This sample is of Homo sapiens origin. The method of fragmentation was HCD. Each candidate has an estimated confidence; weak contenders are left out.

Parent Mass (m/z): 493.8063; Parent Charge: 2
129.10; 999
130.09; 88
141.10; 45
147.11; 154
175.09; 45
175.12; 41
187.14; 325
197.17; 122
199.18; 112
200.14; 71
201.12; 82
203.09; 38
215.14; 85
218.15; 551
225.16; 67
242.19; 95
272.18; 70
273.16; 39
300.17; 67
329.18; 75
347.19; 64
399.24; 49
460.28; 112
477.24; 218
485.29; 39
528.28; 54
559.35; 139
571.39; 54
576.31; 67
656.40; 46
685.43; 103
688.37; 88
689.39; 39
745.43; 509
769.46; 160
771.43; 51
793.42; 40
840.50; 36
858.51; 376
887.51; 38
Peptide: KLWVIEAK (confident, 99%)
Precursor error: +2.0 ppm | Share of listed intensity explained: 71% | Bonds covered: 7 of 7 | Species: Homo sapiens | Order taken from the database: none
Ions assigned: {"129.10": "y1-H2O", "130.09": "y1-NH3", "147.11": "y1", "200.14": "y2-H2O", "201.12": "y2-NH3", "218.15": "y2", "225.16": "b2-NH3", "242.19": "b2", "272.18": "internal LW-CO", "300.17": "internal LW", "329.18": "y3-H2O", "347.19": "y3", "399.24": "internal LWV", "460.28": "y4", "485.29": "precursor-NH3 2+", "528.28": "internal WVIE", "559.35": "y5", "745.43": "y6", "769.46": "b6", "840.50": "b7", "858.51": "y7"}